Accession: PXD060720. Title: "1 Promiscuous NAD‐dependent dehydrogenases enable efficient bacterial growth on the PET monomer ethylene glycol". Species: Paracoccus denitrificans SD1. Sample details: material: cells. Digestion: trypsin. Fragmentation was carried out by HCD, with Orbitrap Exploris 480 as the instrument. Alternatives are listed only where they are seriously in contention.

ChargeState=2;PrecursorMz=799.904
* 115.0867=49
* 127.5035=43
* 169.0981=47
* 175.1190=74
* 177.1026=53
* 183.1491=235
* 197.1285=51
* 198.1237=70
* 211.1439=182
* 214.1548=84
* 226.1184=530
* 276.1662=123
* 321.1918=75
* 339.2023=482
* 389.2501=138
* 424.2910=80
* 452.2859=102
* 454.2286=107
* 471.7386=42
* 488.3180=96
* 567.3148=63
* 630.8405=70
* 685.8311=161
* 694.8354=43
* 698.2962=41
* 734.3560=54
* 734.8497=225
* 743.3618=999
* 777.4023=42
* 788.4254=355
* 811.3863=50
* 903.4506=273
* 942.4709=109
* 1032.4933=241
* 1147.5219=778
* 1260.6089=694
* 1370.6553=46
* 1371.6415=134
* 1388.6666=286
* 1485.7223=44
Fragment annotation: 175.12 -> y1; 183.15 -> a2; 198.12 -> internal PQ-CO; 211.14 -> b2; 226.12 -> internal PQ; 276.17 -> y2; 321.19 -> b3-H2O; 339.20 -> b3; 389.25 -> y3; 424.29 -> a4; 452.29 -> b4; 454.23 -> internal PQID; 488.32 -> y4; 567.31 -> b5; 685.83 -> y12-H2O 2+; 694.84 -> y12 2+; 698.30 -> internal PQIDEN(deam); 734.36 -> y13-H2O 2+; 734.85 -> y13-NH3 2+; 743.36 -> y13 2+; 788.43 -> y7; 811.39 -> b7; 903.45 -> y8; 1032.49 -> y9; 1147.52 -> y10; 1260.61 -> y11; 1370.66 -> y12-H2O; 1371.64 -> y12-NH3; 1388.67 -> y12; 1485.72 -> y13
Candidate sequences:
1. LPQIDEN(deam)GNEVITR - firm, 99%
Molecular formula: C67H111N19O26
Calculated monoisotopic mass: 1597.7948 Da
Cleavages seen: 11 of 13
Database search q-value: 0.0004
Species: Paracoccus denitrificans
Precursor neutral mass: 1597.793 Da